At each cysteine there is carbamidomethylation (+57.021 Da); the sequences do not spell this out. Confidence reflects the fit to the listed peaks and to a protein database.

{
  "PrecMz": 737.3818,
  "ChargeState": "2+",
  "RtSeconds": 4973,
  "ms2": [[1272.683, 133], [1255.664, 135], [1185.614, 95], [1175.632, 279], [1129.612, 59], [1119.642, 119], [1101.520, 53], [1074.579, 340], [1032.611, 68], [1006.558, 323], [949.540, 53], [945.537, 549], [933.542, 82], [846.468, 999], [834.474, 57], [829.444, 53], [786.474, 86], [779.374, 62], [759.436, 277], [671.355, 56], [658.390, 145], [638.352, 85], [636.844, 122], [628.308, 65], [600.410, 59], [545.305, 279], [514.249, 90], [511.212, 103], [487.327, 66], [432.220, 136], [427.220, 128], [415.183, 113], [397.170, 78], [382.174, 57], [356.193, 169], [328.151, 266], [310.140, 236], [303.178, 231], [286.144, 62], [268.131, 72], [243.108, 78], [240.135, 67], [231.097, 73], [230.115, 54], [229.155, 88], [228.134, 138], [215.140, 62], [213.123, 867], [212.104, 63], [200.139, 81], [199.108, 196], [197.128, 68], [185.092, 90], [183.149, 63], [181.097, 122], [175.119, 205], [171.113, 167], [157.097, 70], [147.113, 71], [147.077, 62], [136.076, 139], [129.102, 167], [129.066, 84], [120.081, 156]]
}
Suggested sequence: [Carbamyl]-ASPTEVSTILEQR (prob. 85%)
Precursor error: +1.3 ppm | Share of listed intensity explained: 60% | Cleavages seen: 11 of 12 | Order not shown by the fragments: A1-S2
Fragment ions: 846.47 is y7 | 945.54 is y8 | 1074.58 is y9 | 545.31 is y4 | 1175.63 is y10 | 759.44 is y6 | 328.15 is PTE internal | 310.14 is PTE-18 internal | 303.18 is y2 | 175.12 is y1 | 199.11 is PT internal | 171.11 is PT-28 internal | 658.39 is y5 | 432.22 is y3 | 1255.66 is y11-17 | 1272.68 is y11 | 427.22 is PTEV internal | 181.10 is PT-18 internal | 636.84 is y11^2 | 415.18 is SPTE internal | 511.21 is b5-18 | 185.09 is SP internal | 514.25 is PTEVS internal | 231.10 is TE internal | 157.10 is SP-28 internal | 197.13 is TI-18 internal | 215.14 is TI internal | 382.17 is b4-18 | 671.36 is y12-18^2 | 829.44 is y7-17

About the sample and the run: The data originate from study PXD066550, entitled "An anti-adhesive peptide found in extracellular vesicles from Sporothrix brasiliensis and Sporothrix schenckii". Sampled organism(s): Sporothrix sp. Extracellular vesicles were isolated from two sporotrichosis agents, Sporothrix brasiliensis and Sporothrix schenckii, grown on solid medium, and their protein cargo was characterised by label-free proteomics to find shared and species-specific components. Three biological replicates per species were run, mostly in technical duplicate. The proteins underwent trypsin digestion. Instrument used: Orbitrap Exploris 480. Fragmentation used: HCD.